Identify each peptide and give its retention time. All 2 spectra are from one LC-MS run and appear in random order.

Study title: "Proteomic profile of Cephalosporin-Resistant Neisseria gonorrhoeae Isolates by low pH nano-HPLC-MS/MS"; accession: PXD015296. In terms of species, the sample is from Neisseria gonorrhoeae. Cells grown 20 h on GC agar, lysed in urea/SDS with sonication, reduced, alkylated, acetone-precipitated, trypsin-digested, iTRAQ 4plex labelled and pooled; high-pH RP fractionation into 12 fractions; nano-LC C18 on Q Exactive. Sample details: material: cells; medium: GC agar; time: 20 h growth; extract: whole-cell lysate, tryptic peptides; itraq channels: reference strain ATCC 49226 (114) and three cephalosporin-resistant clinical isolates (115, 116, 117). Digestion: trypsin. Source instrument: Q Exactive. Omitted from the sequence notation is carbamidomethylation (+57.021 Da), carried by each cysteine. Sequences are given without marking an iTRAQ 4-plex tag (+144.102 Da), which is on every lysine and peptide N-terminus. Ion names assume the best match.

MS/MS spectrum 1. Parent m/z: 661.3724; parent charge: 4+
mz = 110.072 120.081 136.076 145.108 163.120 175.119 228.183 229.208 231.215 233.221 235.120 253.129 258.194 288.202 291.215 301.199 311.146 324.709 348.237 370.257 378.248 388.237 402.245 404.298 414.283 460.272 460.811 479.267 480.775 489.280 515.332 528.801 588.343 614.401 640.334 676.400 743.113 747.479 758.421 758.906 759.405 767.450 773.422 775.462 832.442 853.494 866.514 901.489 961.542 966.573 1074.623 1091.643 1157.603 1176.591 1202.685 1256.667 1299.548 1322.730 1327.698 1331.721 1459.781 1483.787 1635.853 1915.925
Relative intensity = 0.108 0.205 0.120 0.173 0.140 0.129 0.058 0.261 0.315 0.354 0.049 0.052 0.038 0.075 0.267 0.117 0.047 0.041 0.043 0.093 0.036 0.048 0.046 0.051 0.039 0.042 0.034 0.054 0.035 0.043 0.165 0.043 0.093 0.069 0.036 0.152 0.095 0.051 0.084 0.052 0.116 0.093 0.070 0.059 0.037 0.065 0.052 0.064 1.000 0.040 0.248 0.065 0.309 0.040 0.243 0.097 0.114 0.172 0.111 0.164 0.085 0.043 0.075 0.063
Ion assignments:
mz,ion
253.129,y2
767.450,y5
866.514,y6
676.400,b3
775.462,b4
388.237,b4^2
961.542,b6
1074.623,b7
1202.685,b8
1331.721,b9
1459.781,b10
758.906,b11^2
832.442,b12^2
235.120,y2-H2O
528.801,b7-H2O^2
747.479,a4
515.332,int. EIK
614.401,int. VEIK
110.072,imm(H)
120.081,imm(F)
145.108,intact tag
Suggested sequence: KQMVADLQEQGFLVEIKPH (prob. 0.99)
Eluted at 79.2 min

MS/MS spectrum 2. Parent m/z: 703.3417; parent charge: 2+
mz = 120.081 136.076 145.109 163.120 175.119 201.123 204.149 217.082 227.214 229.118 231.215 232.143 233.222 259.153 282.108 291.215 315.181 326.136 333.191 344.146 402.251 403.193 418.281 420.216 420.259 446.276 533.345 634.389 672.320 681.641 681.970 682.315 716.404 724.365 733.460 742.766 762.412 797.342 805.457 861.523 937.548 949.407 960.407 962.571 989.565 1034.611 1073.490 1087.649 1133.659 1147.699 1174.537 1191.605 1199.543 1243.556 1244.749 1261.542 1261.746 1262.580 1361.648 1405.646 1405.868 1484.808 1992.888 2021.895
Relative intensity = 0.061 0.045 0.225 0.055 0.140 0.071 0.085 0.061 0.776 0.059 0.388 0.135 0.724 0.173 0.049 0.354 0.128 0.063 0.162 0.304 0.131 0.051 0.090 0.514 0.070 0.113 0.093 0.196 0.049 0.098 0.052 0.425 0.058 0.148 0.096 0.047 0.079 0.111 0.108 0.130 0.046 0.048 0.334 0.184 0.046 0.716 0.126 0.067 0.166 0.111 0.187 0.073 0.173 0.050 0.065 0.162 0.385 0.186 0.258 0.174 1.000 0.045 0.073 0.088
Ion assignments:
mz,ion
175.119,y1
420.216,y4
682.315,y6
797.342,y7
960.407,y8
1073.490,y9
1174.537,y10
232.143,b1
333.191,b2
446.276,b3
724.365,b5
403.193,y4-NH3
315.181,b2-H2O
204.149,a1
418.281,a3
120.081,imm(F)
136.076,imm(Y)
145.109,intact tag
Suggested sequence: STIYDFDTGSR (prob. 0.99)
Eluted at 53.2 min